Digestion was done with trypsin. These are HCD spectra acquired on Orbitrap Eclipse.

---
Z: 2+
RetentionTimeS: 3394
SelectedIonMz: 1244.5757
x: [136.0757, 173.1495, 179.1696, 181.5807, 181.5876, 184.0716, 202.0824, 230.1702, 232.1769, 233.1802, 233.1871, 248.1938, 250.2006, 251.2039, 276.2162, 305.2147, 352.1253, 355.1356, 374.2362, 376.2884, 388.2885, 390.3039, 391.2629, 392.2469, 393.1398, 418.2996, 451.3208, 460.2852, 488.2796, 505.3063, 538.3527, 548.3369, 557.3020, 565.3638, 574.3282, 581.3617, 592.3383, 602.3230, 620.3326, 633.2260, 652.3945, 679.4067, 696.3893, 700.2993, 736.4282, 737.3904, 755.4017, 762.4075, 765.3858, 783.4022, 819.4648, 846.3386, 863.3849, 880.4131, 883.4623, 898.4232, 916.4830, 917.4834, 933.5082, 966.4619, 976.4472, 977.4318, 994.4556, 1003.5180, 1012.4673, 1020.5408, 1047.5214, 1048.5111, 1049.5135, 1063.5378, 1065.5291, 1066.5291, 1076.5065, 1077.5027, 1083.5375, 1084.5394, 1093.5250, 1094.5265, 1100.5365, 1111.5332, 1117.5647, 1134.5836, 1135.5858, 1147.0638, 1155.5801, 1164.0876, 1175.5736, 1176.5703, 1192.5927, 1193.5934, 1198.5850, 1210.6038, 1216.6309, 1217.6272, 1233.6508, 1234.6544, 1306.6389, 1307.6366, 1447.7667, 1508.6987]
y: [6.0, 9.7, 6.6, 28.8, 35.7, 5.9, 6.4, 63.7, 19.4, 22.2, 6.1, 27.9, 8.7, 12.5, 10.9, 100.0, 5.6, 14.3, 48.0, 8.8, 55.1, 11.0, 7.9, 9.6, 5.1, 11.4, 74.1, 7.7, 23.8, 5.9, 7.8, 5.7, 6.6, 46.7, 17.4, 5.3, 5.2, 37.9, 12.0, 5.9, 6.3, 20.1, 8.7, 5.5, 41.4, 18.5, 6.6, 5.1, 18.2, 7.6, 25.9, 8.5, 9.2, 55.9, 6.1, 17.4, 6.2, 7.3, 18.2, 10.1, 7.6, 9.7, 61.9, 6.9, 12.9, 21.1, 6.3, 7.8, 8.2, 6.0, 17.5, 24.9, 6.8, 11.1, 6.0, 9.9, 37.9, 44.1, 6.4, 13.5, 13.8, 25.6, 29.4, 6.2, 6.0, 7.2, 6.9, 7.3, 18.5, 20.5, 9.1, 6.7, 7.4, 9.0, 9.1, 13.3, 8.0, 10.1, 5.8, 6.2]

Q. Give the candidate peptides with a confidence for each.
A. [TMTpro]-S[Phospho]NNYDNVVNSNM[Oxidation]GNNK[TMTpro] (prob. 0.98)

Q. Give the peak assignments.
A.
* 136.0757 = immonium Y
* 305.2147 = tag ion
* 393.1398 = int. NYD
* 451.3208 = y1+
* 488.2796 = b2-H3PO4+
* 548.3369 = y2-NH3+
* 565.3638 = y2+
* 602.3230 = b3-H3PO4+
* 679.4067 = y3+
* 700.2993 = b3+
* 736.4282 = y4+
* 765.3858 = b4-H3PO4+
* 819.4648 = y5-CH4SO+
* 846.3386 = b4-NH3+
* 880.4131 = b5-H3PO4+
* 883.4623 = y5+
* 933.5082 = y6-CH4SO+
* 994.4556 = b6-H3PO4+
* 1020.5408 = y7-CH4SO+
* 1066.5291 = y7-H2O+
* 1084.5394 = y7+
* 1093.5250 = b7-H3PO4+
* 1094.5265 = b7-H3PO4+ iso1
* 1134.5836 = y8-CH4SO+
* 1135.5858 = y8-CH4SO+ iso1
* 1192.5927 = b8-H3PO4+
* 1193.5934 = b8-H3PO4+ iso1
* 1198.5850 = y8+
* 1233.6508 = y9-CH4SO+
* 1234.6544 = y9-CH4SO+ iso1
* 1306.6389 = b9-H3PO4+
* 1307.6366 = b9-H3PO4+ iso1